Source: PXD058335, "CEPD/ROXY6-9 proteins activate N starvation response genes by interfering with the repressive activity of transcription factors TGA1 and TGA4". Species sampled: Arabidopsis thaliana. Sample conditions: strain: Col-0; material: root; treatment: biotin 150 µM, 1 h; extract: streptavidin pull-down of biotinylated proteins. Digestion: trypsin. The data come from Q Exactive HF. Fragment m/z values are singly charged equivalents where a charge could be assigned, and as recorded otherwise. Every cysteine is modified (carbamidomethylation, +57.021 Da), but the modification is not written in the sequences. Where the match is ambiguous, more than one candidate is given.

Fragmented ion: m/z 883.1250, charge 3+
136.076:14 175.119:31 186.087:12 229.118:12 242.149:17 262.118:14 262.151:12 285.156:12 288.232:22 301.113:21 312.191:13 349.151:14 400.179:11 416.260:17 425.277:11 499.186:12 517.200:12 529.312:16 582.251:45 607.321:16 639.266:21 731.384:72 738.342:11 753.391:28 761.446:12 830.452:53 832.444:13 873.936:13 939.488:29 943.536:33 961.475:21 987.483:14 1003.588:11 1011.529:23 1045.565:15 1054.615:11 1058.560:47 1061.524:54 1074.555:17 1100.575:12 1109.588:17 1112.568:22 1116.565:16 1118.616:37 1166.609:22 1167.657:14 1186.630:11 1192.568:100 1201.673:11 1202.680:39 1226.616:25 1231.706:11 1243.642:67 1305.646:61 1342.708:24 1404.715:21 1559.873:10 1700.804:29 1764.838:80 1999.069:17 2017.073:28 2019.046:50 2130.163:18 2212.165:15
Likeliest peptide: LQVEHPVT(fo)EMIVGQDLVEWQIR [fairly high]
Modified residues: formylation on T8
Calculated mass: 2646.3476 Da
Error: +2.1 ppm
Intensity explained: 45%
Backbone bonds with an ion: 13 of 21
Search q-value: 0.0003
Precursor neutral mass: 2646.353 Da
Residues whose order the peaks leave open: L1-Q2, V3-H5, P6-E9, E18-W19, Q20-I21
Ions assigned: b10 at 1192.568, y5 at 731.384, y10 at 1243.642, b11 at 1305.646, b9 at 1061.524, y6 at 830.452, y8 at 1058.560, y7 at 943.536, y1 at 175.119, y10-NH3 at 1226.616, y11 at 1342.708, b12 at 1404.715, int(GQD) at 301.113, b2 at 242.149, y3 at 416.260, b5 at 607.321, b19^2+ at 1116.565, int(VE) at 229.118, int(VGQ) at 285.156, int(GQ) at 186.087, y9 at 1186.630